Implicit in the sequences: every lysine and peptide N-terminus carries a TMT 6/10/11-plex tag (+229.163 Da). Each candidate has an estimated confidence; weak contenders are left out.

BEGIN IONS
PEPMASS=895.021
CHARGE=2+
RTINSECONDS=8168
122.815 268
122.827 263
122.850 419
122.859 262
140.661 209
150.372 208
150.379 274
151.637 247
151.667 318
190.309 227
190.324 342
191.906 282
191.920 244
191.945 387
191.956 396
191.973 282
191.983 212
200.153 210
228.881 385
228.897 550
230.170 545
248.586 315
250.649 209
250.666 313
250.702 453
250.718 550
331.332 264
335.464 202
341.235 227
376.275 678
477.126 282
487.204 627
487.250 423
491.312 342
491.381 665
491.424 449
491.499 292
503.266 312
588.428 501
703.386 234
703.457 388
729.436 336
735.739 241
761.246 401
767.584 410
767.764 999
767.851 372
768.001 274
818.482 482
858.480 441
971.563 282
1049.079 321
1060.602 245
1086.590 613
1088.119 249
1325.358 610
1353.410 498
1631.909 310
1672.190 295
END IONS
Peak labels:
ion	m/z
y1	376.275
b8	1086.590
tag ion	230.170
y3	588.428
y5	818.482
b6	858.480
y4	703.457
b5	729.436
b3	503.266
b7	971.563
y7	1060.602
Proposed sequence: DASILELN[+0.9840]DLVK, very high
Modifications: deamidation on N8
Chemical formula: C74[13C]8H139N15[15N]2O26
Monoisotopic mass: 1788.0286 Da
Share of listed intensity explained: 22%
Backbone bonds with an ion: 7 of 11
Source protein: Large ribosomal subunit protein bL12 (rplL, A0A2A5L7S3)
Residues: 14-25
Order not fixed by the main ion series: D1-S3, L10-V11

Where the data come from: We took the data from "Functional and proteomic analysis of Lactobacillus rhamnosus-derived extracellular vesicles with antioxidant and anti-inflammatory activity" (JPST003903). The material is from Lacticaseibacillus rhamnosus. The study compares the proteomes of naturally secreted extracellular vesicles (EVs) and artificially generated cell-derived vesicles (CDVs) from a water kefir isolate of Lactobacillus rhamnosus. The vesicle types were also compared in antioxidant and anti-inflammatory cell assays. Six samples were TMT 6-plex labelled and pooled into one LC-MS/MS run. Conditions of this sample: strain: BS-Pro-8 (KCTC 15876BP); material: bacterial vesicles (extracellular vesicles and cell-derived vesicles, pooled); method: TMT 6-plex, nano-LC C18, Orbitrap Exploris 480; tmt channels: extracellular vesicles and cell-derived vesicles. Protease used: trypsin. Ion dissociation was performed by HCD.